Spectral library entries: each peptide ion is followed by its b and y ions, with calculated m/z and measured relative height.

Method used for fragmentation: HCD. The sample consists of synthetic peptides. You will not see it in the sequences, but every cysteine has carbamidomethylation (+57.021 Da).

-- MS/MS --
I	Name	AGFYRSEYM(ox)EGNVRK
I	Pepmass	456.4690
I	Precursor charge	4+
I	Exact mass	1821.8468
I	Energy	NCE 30
mass, Abund, ion
129.066, 270, b2
147.113, 90, y1
258.666, 30, y4(2+)
276.134, 20, b3
287.177, 250, y5(2+)
303.214, 70, y2
351.698, 90, y6(2+)
402.282, 130, y3
410.192, 60, y10(3+)
425.216, 210, y7(2+)
462.226, 70, y11(3+)
506.748, 150, y8(2+)
516.325, 210, y4
516.581, 460, y12(3+)
565.603, 540, y13(3+)
573.347, 740, y5
584.611, 1000, y14(3+)
614.785, 30, y10(2+)
692.836, 80, y11(2+)
702.389, 610, y6
774.367, 240, y12(2+)
811.373, 20, b7
849.425, 80, y7
876.412, 10, y14(2+)
1012.488, 10, y8

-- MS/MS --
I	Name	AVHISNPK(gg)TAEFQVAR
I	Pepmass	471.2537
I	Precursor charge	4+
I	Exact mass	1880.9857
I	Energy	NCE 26
mass, Abund, ion
171.113, 50, b2
173.116, 30, y3(2+)
175.119, 140, y1
237.145, 30, y4(2+)
246.156, 440, y2
308.172, 170, b3
310.679, 70, y5(2+)
345.224, 1000, y3
410.719, 30, y7(2+)
421.256, 100, b4
461.243, 60, y8(2+)
473.283, 380, y4
481.264, 70, b8(2+)
508.288, 90, b5
531.788, 50, b9(2+)
567.307, 100, b10(2+)
582.312, 40, y9(2+)
604.323, 200, y15(3+)
620.352, 210, y5
622.331, 390, b6
630.838, 140, y10(2+)
631.828, 300, b11(2+)
705.362, 130, b12(2+)
719.383, 60, b7
749.394, 120, y6
820.431, 40, y7
961.521, 40, b8

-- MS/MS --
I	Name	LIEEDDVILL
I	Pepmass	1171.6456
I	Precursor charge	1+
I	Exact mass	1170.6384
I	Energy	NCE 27
mass, Abund, ion
227.175, 70, b2
356.218, 40, b3
485.261, 100, b4
600.288, 100, b5
715.314, 430, b6
814.383, 920, b7
927.467, 1000, b8
1040.551, 270, b9

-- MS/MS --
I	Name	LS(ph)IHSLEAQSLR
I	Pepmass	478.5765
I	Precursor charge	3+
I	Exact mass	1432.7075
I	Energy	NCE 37
mass, Abund, ion
175.119, 640, y1
188.121, 10, y3(2+)
252.150, 20, y4(2+)
266.120, 40, b4(2+)
281.090, 30, b2
288.203, 180, y2
309.636, 40, b5(2+)
366.178, 30, b6(2+)
375.235, 1000, y3
430.699, 20, b7(2+)
503.294, 720, y4
520.778, 200, y9(2+)
574.331, 870, y5
618.265, 40, b5
703.373, 540, y6
731.349, 20, b6
816.457, 280, y7
860.391, 10, b7
903.489, 670, y8
1040.548, 40, y9

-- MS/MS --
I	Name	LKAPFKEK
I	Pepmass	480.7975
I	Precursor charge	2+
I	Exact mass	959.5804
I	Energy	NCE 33
mass, Abund, ion
147.113, 190, y1
242.186, 260, b2
276.163, 70, y4(2+)
313.223, 180, b3
324.689, 80, y5(2+)
404.250, 180, y3
424.255, 180, y7(2+)
551.319, 120, y4
648.372, 770, y5
719.409, 1000, y6
814.482, 20, b7
847.504, 120, y7

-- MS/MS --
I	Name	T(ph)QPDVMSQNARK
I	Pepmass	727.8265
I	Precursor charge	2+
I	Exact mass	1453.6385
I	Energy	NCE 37
mass, Abund, ion
467.250, 70, y8(2+)
488.294, 70, y4
573.290, 510, y10(2+)
616.353, 70, y5
703.385, 340, y6
834.425, 490, y7
933.493, 350, y8
1048.520, 370, y9
1145.573, 1000, y10

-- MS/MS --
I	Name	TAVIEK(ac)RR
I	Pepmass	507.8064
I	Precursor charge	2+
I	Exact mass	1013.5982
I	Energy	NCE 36
mass, Abund, ion
173.092, 1000, b2
175.119, 850, y1
272.160, 540, b3
372.230, 170, y5(2+)
421.764, 240, y6(2+)
457.283, 230, y7(2+)
501.326, 150, y3
514.287, 70, b5
630.368, 140, y4
743.452, 230, y5
840.494, 70, b7

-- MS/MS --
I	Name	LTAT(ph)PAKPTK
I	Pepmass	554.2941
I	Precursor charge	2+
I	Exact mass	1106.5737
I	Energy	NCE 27
mass, Abund, ion
147.113, 190, y1
215.139, 350, b2
345.213, 810, y3
447.228, 490, y8(2+)
473.308, 150, y4
497.752, 570, y9(2+)
641.398, 1000, y6
763.375, 330, b7
893.449, 480, y8
961.475, 90, b9

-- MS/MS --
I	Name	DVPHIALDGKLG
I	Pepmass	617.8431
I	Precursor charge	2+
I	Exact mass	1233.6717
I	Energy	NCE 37
mass, Abund, ion
189.123, 696, y2
215.103, 348, b2
312.155, 174, b3
317.218, 217, y3
374.240, 391, y4
449.214, 1000, b4
462.269, 435, y9(2+)
489.267, 217, y5
510.795, 391, y10(2+)
562.298, 478, b5
602.351, 174, y6
633.336, 435, b6
673.388, 478, y7
746.420, 174, b7
786.472, 348, y8
861.446, 174, b8
918.468, 174, b9
923.531, 130, y9
1020.584, 130, y10